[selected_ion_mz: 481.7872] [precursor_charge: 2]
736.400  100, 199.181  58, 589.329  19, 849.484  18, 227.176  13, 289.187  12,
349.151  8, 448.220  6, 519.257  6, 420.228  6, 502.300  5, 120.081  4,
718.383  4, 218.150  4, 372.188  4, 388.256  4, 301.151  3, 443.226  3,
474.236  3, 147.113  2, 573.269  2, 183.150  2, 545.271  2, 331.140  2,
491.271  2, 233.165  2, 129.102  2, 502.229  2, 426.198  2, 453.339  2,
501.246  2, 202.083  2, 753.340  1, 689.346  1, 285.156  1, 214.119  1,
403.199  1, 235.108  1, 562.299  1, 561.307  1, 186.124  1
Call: IIFSNVAAK, probability 99%
Modifications: none | Molecular formula: C45H75N11O12 | Explained intensity: 87% | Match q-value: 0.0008 | Residues whose order the peaks leave open: none
Annotated peaks:
  147.113 y1 +K
  218.150 y2 +A
  289.187 y3 +A
  388.256 y4 +V
  502.300 y5 +N
  589.329 y6 +S
  736.400 y7 +F
  849.484 y8 +I
  227.176 b2 +II
  129.102 y1-H2O
  718.383 y7-H2O
  199.181 a2
  186.124 int. NV-CO
  202.083 int. SN
  214.119 int. NV
  235.108 int. FS
  285.156 int. NVA
  301.151 int. SNV
  331.140 int. FSN-H2O
  349.151 int. FSN
  372.188 int. SNVA
  448.220 int. FSNV
  120.081 immonium F

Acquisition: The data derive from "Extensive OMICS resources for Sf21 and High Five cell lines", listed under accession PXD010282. The study covers Spodoptera frugiperda and Trichoplusia ni. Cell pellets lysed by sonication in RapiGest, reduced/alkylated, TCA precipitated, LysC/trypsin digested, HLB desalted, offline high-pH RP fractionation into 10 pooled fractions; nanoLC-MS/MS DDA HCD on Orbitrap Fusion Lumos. Recorded for this sample: strain: High Five; material: cells; extract: tryptic peptides, high pH reversed-phase prefractionated; method: MaxQuant Andromeda peak list, HCD FTMS. Cleavage enzyme: trypsin. Multiply charged fragments may be listed at their singly charged m/z, since the data were charge-deconvoluted.